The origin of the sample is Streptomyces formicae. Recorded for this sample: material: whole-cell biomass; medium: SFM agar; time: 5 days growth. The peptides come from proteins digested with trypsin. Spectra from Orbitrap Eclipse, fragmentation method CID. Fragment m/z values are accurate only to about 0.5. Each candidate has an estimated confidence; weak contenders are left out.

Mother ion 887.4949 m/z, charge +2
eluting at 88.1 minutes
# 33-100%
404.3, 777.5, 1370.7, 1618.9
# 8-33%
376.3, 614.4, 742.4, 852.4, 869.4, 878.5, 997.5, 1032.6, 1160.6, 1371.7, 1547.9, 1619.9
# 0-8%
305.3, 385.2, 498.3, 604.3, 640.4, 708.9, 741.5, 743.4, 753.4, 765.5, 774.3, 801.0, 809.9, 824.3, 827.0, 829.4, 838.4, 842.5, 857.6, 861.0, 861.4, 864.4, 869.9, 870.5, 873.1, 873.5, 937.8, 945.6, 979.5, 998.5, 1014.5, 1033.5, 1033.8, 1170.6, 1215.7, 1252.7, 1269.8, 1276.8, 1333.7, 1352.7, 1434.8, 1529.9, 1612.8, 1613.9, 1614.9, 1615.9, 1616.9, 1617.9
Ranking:
1. (+304.21)-VPLYPASPFGTLAH - 0.99
PTMs: a TMTpro tag on the N-terminus
Formula: C79[13C]7H129N17[15N]2O21
Monoisotopic mass: 1772.9786 Da
Mass error: -1.9 ppm
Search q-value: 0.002
Assigned peaks:
m/z 498.3: y5
m/z 742.4: y7 +PF
m/z 829.4: y8 +S
m/z 997.5: y10 +PA
m/z 1160.6: y11 +Y
m/z 1370.7: y13 +PL
m/z 404.3: b1 +(+304.21)-V
m/z 614.4: b3 +PL
m/z 777.5: b4 +Y
m/z 945.6: b6 +PA
m/z 1032.6: b7 +S
m/z 1276.8: b9 +PF
m/z 1333.7: b10 +G
m/z 1434.8: b11 +T
m/z 1547.9: b12 +L
m/z 1618.9: b13 +A
m/z 979.5: y10-H2O
m/z 1352.7: y13-H2O
m/z 857.6: b5-NH3
m/z 1014.5: b7-H2O
m/z 1529.9: b12-H2O
m/z 376.3: a1
m/z 878.5: prec-H2O 2+
m/z 743.4: y7 isotope
m/z 998.5: y10 isotope
m/z 1033.5: b7 isotope
m/z 1371.7: y13 isotope
m/z 1619.9: b13 isotope